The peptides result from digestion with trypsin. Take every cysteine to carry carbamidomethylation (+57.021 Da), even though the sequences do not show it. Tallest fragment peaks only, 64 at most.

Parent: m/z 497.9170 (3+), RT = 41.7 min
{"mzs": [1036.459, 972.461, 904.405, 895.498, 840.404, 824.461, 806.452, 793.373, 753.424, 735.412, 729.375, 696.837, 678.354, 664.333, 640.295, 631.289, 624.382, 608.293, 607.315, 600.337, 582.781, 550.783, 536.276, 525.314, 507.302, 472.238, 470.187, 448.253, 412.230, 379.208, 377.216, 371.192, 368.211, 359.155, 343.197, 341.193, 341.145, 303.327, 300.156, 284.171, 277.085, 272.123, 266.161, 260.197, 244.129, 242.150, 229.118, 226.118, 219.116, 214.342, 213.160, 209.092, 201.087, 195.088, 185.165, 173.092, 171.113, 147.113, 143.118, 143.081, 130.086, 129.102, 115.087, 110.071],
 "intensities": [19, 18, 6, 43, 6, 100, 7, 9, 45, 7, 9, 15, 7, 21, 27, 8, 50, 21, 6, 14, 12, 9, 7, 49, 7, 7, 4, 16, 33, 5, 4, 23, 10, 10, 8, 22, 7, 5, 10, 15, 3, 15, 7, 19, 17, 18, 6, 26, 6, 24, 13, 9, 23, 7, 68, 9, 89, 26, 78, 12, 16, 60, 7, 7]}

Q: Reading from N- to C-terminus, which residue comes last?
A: Lysine, symbol K.

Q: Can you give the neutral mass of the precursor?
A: Take the m/z, subtract 1.00728, multiply what remains by 3, and you get 1490.729 Da.

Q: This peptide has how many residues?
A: The peptide has 13 residues.

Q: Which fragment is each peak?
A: [(129.102, "y1-H2O"), (130.086, "y1-NH3"), (147.113, "y1"), (185.165, "a2"), (213.160, "b2"), (260.197, "y2"), (359.155, "internal DKD"), (472.238, "internal IDKD"), (536.276, "y4"), (550.783, "y10-CH4SO²⁺"), (582.781, "y10²⁺"), (600.337, "y6-CH4SO"), (607.315, "y5"), (608.293, "y11-CH4SO²⁺"), (631.289, "y11-H2O²⁺"), (640.295, "y11²⁺"), (664.333, "y6"), (696.837, "y12²⁺"), (729.375, "y7-CH4SO"), (793.373, "y7"), (904.405, "y8-NH3"), (972.461, "y9-CH4SO"), (1036.459, "y9")]

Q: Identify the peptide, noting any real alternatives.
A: VIDKDQEGAM(ox)ELK
Conf.: 0.99
Competing matches: nothing close
Looks chimeric with: VAAEVIAGHK (2+), giving b2 171.113, b3 242.150, y2 284.171, y3 341.193, b4 371.192, y4 412.230, y5 525.314, y6 624.382, y7 753.424, y8 824.461, y9 895.498